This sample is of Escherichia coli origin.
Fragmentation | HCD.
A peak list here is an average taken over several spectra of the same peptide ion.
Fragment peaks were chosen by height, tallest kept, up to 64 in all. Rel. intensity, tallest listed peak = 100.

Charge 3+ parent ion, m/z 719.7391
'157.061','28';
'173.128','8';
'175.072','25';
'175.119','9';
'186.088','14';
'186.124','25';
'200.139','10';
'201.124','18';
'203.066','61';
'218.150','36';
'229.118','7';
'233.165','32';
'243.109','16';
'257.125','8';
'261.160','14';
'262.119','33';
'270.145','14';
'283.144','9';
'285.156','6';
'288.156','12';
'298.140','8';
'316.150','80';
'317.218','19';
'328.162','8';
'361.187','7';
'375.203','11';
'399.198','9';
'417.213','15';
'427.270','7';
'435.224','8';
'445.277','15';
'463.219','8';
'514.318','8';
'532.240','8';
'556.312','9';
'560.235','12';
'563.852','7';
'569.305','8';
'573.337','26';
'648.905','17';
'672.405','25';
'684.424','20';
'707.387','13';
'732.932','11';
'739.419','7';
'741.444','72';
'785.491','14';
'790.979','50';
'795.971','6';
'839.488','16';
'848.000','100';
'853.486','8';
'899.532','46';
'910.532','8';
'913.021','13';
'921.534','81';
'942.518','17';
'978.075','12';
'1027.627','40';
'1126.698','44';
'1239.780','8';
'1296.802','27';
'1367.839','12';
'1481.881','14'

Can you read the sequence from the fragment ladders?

Precursor: m/z 719.7391; charge: 3+; neutral mass: 2156.195 Da.

For the y series, read from the C-terminus and start from water plus a proton (19.018):
y2 218.150: +199.132 = possibly A + K (order not shown)
y3 317.218: +99.068 = V
y4 445.277: +128.059 = Q
y5 573.337: +128.060 = Q
y6 672.405: +99.068 = V
y7 785.491: +113.086 = L/I
y8 899.532: +114.041 = N
y9 1027.627: +128.095 = K
y10 1126.698: +99.071 = V
y11 1239.780: +113.082 = L/I
y12 1296.802: +57.022 = G
y13 1367.839: +71.037 = A
y14 1481.881: +114.042 = N
Spacing between the final y ion and MH+: 675.32 = an unresolved gap

Series: b; read from: N-terminus; start: a proton (1.007):
b2 203.066: +202.059 = possibly A + M, or C + V, or D + S (order not shown)
b3 316.150: +113.084 = L/I
b4 463.219: +147.069 = F

Joining the ladders at b 463.219 and y 1481.881: 213.11 = possibly G + R, or N + V (order not shown)

Reading, N- to C-terminus: [202.059 Da]LF[213.11 Da]NAGLVKNLVQQV[199.132 Da] (unresolved stretches are given as masses). Any L could be I.

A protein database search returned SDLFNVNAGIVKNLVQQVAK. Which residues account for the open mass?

The gap of 202.059 is SD, calculated 202.059.
The gap of 213.11 is NV, calculated 213.111.
The gap of 199.132 is AK, calculated 199.132.
Whole peptide: calculated 2156.195 Da, measured 2156.195.

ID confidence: 0.99
Labelled peaks: 218.15 y2 | 317.22 y3 | 445.28 y4 | 573.34 y5 | 672.41 y6 | 785.49 y7 | 899.53 y8 | 1027.63 y9 | 514.32 y9^2+ | 1126.70 y10 | 563.85 y10^2+ | 1239.78 y11 | 1296.80 y12 | 648.91 y12^2+ | 1367.84 y13 | 684.42 y13^2+ | 1481.88 y14 | 741.44 y14^2+ | 790.98 y15^2+ | 848.00 y16^2+ | 921.53 y17^2+ | 978.08 y18^2+ | 203.07 b2 | 316.15 b3 | 463.22 b4 | 200.14 y2-H2O | 201.12 y2-NH3 | 427.27 y4-H2O | 556.31 y5-NH3 | 732.93 y14-NH3^2+ | 839.49 y16-NH3^2+ | 913.02 y17-NH3^2+ | 298.14 b3-H2O | 560.24 b5-NH3 | 175.07 a2 | 288.16 a3 | 435.22 a4 | 186.09 int(NA) | 229.12 int(DL) | 233.17 int(LF-CO) | 243.11 int(NAG) | 257.13 int(QQ) | 261.16 int(LF) | 262.12 int(FN) | 285.16 int(VNA) | 328.16 int(NVN) | 361.19 int(FNV) | 375.20 int(LFN) | 399.20 int(NVNA)